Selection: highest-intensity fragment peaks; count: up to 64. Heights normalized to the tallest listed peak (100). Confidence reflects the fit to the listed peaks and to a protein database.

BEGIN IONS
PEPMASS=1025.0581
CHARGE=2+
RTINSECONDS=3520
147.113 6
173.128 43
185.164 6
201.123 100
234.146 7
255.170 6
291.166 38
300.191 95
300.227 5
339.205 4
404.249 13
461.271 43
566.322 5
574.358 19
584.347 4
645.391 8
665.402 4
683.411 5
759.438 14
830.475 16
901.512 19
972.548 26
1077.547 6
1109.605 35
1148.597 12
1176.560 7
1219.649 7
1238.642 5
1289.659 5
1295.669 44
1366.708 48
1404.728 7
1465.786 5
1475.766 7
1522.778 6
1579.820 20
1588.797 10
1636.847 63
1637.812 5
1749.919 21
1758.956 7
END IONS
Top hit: TVVIGGGVAGEHAAANALGLGSK
Probability: 99%
Modified residues: none
Calculated mass: 2048.1015 Da
Backbone bonds with an ion: 21 of 22
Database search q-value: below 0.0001
Order not shown by the fragments: T1-V2
Assignments: 147.113 [y_1]; 173.128 [a_2]; 201.123 [b_2]; 234.146 [y_2]; 291.166 [y_3]; 300.191 [b_3]; 404.249 [y_4]; 461.271 [y_5]; 566.322 [b_7-H2O]; 574.358 [y_6]; 584.347 [b_7]; 645.391 [y_7]; 665.402 [b_8-H2O]; 683.411 [b_8]; 759.438 [y_8]; 830.475 [y_9]; 901.512 [y_10]; 972.548 [y_11]; 1109.605 [y_12]; 1148.597 [b_13]; 1219.649 [b_14]; 1238.642 [y_13]; 1295.669 [y_14]; 1366.708 [y_15]; 1404.728 [b_16]; 1465.786 [y_16]; 1475.766 [b_17]; 1522.778 [y_17]; 1579.820 [y_18]; 1636.847 [y_19]; 1749.919 [y_20]; 1758.956 [b_20]

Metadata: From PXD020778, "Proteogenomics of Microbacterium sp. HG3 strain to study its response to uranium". Species of origin: Microbacterium sp. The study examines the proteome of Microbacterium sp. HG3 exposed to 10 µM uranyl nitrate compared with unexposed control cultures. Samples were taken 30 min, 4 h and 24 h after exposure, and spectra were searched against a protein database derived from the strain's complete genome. Digestion was done with trypsin. The data come from Q Exactive HF.